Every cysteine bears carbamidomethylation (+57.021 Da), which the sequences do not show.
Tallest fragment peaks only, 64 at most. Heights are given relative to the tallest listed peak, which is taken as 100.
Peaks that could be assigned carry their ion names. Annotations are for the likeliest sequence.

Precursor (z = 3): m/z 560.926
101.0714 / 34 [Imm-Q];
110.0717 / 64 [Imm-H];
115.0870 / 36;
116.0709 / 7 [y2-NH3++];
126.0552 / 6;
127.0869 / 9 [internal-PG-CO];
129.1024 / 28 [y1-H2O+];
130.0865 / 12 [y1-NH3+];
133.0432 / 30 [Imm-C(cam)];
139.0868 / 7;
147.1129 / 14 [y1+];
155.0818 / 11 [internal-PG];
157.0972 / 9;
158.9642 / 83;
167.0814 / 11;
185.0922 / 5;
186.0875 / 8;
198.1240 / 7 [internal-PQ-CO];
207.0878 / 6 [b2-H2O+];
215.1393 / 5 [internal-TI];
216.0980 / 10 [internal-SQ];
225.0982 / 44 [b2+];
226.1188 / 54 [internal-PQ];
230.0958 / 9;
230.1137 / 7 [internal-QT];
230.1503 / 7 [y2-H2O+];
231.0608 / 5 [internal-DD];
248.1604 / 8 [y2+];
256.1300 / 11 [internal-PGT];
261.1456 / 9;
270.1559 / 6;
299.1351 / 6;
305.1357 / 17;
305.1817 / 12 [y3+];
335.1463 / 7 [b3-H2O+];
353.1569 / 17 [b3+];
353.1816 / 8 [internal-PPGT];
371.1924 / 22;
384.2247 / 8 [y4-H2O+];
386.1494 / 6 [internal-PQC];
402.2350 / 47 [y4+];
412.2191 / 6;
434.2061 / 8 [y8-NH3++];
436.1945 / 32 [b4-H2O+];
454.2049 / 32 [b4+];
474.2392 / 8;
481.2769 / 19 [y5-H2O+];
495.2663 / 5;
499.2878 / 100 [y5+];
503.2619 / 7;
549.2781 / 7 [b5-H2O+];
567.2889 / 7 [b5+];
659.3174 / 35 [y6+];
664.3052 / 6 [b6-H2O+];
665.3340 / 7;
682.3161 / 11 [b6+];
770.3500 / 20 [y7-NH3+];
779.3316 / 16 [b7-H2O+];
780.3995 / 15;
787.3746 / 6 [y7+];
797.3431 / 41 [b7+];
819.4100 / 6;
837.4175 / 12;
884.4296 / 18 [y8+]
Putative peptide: HSQTIDDPQCPPGTK (firm)
Mods: only the fixed ones
Calculated monoisotopic mass: 1679.7573 Da
Intensity explained: 73%
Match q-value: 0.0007
Protein's organism: Equus caballus

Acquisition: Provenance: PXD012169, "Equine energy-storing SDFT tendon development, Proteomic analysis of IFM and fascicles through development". The analysed material came from Equus caballus. Conditions of this sample: material: superficial digital flexor tendon interfascicular matrix. The proteins underwent trypsin digestion. MS instrument: Q Exactive.